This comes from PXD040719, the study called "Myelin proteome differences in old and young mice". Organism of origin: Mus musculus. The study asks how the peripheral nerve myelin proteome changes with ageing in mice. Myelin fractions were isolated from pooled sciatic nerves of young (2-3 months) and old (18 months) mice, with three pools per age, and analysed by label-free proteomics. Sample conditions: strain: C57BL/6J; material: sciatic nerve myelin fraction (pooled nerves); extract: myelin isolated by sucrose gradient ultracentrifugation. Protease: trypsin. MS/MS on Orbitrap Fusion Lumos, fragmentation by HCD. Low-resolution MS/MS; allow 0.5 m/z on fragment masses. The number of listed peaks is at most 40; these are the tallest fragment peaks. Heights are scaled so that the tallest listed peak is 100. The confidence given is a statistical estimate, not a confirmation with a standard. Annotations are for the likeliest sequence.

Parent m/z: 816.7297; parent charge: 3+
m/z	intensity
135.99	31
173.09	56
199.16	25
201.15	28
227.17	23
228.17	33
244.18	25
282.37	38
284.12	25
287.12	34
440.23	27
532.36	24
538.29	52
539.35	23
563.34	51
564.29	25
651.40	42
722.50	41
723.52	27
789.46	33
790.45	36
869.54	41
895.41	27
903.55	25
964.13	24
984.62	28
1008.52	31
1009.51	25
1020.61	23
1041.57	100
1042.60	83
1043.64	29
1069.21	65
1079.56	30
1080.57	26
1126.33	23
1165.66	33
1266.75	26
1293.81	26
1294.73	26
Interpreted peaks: -
Top candidate: unknown
Observed mass: 2447.167 Da